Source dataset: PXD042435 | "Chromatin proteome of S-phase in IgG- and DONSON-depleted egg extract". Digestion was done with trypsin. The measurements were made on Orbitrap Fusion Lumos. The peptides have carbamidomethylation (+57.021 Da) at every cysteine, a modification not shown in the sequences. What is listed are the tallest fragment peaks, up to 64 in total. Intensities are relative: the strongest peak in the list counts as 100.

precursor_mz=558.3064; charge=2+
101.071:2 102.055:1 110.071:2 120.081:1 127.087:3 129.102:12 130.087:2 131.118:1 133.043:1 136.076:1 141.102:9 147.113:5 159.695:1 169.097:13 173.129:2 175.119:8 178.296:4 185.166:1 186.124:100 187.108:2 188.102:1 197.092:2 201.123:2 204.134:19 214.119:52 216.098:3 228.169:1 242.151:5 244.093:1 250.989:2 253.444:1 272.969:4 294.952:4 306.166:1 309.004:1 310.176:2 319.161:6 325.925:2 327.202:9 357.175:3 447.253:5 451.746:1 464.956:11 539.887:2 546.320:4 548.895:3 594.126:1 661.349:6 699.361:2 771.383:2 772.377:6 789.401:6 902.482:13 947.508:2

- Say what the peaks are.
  [(147.11, "y1+"), (204.13, "y2+"), (319.16, "y3+"), (447.25, "y4+"), (546.32, "y5+"), (661.35, "y6+"), (789.40, "y7+"), (902.48, "y8+"), (451.75, "y8++"), (214.12, "b2+"), (327.20, "b3+"), (129.10, "y1-H2O+"), (130.09, "y1-NH3+"), (187.11, "y2-NH3+"), (772.38, "y7-NH3+"), (197.09, "b2-NH3+"), (310.18, "b3-NH3+"), (186.12, "a2+"), (216.10, "QD-CO internal"), (228.17, "VK internal"), (242.15, "LQ internal"), (244.09, "QD internal"), (357.18, "LQD internal"), (101.07, "immonium Q")]

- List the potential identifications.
    NVLQDVKDGK | 99%

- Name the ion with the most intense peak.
  The peak at m/z 186.124 is the ion a2+, which here means the first 2 residues (NV), charge 1+, minus CO.

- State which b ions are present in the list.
  b2 and b3.